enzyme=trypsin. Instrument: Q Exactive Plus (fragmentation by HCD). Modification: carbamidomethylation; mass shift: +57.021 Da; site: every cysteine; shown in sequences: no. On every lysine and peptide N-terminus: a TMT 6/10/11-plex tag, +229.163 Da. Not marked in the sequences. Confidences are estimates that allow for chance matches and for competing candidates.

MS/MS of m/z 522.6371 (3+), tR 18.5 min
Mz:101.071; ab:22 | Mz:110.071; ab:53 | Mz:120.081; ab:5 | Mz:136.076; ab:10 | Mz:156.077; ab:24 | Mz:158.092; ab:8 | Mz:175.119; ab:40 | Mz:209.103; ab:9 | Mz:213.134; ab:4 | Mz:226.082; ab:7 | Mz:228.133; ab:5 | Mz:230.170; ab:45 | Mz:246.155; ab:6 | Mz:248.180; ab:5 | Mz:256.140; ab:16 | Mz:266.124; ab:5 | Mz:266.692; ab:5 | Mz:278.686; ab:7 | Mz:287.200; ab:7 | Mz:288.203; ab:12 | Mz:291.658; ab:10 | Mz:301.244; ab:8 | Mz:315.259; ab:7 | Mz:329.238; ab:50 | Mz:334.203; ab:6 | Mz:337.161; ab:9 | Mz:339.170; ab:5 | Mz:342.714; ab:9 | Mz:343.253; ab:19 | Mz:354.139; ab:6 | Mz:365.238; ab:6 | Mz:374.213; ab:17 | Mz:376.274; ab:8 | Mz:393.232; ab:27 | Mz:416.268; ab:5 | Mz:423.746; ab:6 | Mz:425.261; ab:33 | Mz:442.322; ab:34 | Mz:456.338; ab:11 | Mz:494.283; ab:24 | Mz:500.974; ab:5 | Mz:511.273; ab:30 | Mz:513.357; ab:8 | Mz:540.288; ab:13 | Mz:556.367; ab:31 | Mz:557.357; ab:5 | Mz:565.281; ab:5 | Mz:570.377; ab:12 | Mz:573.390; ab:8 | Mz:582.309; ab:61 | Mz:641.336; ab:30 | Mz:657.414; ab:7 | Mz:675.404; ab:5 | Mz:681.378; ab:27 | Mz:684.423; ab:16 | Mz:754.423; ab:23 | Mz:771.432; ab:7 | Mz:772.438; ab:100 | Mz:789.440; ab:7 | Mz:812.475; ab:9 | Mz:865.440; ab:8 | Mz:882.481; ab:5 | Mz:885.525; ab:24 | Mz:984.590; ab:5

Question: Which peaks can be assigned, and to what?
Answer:
175.12 → y1 +R
246.16 → y2 +A
374.21 → y3 +Q
511.27 → y4 +H
256.14 → y4(2+)
582.31 → y5 +A
291.66 → y5(2+)
681.38 → y6 +V
343.25 → b1 +I
456.34 → b2 +I
513.36 → b3 +G
570.38 → b4 +G
657.41 → b5 +S
772.44 → b6 +D
885.53 → b7 +L
984.59 → b8 +V
158.09 → y1-NH3
565.28 → y5-NH3
754.42 → b6-H2O
315.26 → a1
209.10 → internal AH
228.13 → internal IGG
266.12 → internal HQ
337.16 → internal AHQ
101.07 → immonium Q
110.07 → immonium H
230.17 → tag ion

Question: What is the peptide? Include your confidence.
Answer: {"IIGGSDLVAHQAR": "very strong, 99%"}

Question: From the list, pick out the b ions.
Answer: b1, b2, b3, b4, b5, b6, b7 and b8.